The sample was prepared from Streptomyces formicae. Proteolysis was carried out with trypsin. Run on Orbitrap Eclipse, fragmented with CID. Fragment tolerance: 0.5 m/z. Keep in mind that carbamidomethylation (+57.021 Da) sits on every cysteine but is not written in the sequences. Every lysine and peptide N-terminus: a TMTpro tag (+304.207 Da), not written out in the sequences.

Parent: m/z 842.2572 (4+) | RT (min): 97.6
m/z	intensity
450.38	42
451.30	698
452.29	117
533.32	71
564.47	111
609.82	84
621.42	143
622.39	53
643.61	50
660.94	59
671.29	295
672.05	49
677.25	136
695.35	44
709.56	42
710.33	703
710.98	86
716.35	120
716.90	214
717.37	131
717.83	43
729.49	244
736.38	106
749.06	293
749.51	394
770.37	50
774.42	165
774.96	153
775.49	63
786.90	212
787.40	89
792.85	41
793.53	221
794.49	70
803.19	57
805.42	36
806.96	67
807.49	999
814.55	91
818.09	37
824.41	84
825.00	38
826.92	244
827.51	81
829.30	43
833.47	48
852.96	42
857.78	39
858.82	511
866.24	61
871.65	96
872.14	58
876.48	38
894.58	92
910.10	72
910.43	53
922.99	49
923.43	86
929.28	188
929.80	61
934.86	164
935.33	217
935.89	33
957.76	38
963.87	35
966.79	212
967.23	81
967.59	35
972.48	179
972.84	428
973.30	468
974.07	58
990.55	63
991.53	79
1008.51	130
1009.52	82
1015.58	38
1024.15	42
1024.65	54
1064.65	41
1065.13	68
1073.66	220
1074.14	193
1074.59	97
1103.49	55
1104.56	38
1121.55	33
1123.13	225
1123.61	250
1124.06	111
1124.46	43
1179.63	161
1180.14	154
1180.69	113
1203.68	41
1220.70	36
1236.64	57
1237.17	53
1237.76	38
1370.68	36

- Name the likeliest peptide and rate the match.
  1. KLVEAGLIDPSLTTVVLNTGDGLK, probability 0.99

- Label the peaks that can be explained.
  451.30: y_1
452.29: y_1 iso1
564.47: y_2
621.42: y_3
622.39: y_3 iso1
709.56: a_1
710.98: y_11++
716.90: b_8++
736.38: y_4
774.42: b_9++
793.53: y_5
794.49: y_5 iso1
818.09: y_13++
876.48: y_6-H2O
894.58: y_6
910.10: y_15++
923.43: b_12++
973.30: b_13++
990.55: y_7-H2O
1008.51: y_7
1009.52: y_7 iso1
1073.66: b_15++
1121.55: y_8
1123.61: b_16++
1179.63: b_17++
1220.70: y_9

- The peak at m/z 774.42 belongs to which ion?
  m/z 774.42 corresponds to b_9++, i.e. the first 9 residues (KLVEAGLID), charge 2+.